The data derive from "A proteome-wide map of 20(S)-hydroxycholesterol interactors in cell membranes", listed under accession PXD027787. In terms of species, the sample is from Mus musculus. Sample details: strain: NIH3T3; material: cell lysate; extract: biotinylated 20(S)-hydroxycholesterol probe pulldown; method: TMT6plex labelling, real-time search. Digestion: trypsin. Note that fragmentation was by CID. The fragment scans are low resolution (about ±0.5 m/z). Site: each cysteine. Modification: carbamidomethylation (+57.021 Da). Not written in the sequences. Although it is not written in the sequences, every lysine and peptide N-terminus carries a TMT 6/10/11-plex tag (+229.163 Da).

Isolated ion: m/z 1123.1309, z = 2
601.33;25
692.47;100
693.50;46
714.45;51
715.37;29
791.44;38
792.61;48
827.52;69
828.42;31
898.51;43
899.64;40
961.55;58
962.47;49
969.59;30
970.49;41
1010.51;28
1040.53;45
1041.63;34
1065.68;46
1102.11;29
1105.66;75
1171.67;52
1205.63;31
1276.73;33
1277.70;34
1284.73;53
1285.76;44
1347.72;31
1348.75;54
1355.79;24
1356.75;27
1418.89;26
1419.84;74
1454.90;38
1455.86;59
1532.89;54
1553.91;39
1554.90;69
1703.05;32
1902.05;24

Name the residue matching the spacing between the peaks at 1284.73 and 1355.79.
Observed 71.06, residue mass 71.04, matched to alanine (A).

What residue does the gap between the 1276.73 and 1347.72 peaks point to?
Delta = 70.99; match: alanine (A) (residue mass 71.04).

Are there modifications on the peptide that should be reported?
Negative.

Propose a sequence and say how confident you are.
DAGAGLLAAAMIAVVPGYISR, probability 0.99

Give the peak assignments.
b5: 601.33
y6: 692.47
y6 13C: 693.50
b6: 714.45
b6 13C: 715.37
y7: 791.44
b7: 827.52
b7 13C: 828.42
b8: 898.51
y9: 961.55
b9: 969.59
b10: 1040.53
b10 13C: 1041.63
b11: 1171.67
y11: 1205.63
y12: 1276.73
b12: 1284.73
b12 13C: 1285.76
y13: 1347.72
b13: 1355.79
y14: 1418.89
b14: 1454.90
b15: 1553.91

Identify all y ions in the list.
y6, y7, y9, y11, y12, y13 and y14.